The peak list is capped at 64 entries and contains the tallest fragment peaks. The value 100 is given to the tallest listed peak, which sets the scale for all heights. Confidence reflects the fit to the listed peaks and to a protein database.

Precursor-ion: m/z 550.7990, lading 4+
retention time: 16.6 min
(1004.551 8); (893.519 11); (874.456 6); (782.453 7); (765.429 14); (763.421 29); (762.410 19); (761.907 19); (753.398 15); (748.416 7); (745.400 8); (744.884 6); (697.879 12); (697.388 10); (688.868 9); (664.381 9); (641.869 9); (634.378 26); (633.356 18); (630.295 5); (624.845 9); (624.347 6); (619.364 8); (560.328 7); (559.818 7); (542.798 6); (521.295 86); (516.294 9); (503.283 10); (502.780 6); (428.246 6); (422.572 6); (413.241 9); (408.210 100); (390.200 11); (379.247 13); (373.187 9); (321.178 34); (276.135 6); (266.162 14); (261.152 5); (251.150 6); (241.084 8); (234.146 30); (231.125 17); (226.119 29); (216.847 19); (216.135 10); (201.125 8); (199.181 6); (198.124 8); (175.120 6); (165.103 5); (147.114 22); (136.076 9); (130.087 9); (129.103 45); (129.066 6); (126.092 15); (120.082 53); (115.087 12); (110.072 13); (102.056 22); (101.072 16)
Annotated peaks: imm. Q = 101.072 | imm. E = 102.056 | imm. H = 110.072 | imm. F = 120.082 | y1-H2O = 129.103 | y1-NH3 = 130.087 | y1 = 147.114 | int PQ-CO = 198.124 | int IS = 201.125 | y2-H2O = 216.135 | int PQ = 226.119 | y2 = 234.146 | int HL = 251.150 | y5²⁺ = 261.152 | b2 = 266.162 | int QF = 276.135 | y3 = 321.178 | int PQF = 373.187 | b3 = 379.247 | y4-H2O = 390.200 | y4 = 408.210 | y5-H2O = 503.283 | y5 = 521.295 | int PQFQE = 630.295 | y6 = 634.378 | y7 = 763.421 | y8-NH3 = 874.456
Peptide matches: {"KHLK[Malonyl]DTKPQFQEIISSSK": "55%", "KHLKDTK[Malonyl]PQFQEIISSSK": "45%"}
The fragments leave the site open.

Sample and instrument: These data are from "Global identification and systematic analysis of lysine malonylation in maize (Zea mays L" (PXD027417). The analysed material came from Zea mays. Sample details: strain: Qingnong-11; material: young leaves; time: four-leaf stage; setting: greenhouse, 25 °C; extract: anti-malonyllysine antibody enrichment of tryptic peptides. enzyme=trypsin. Precursors were fragmented using HCD; instrument: Q Exactive Plus.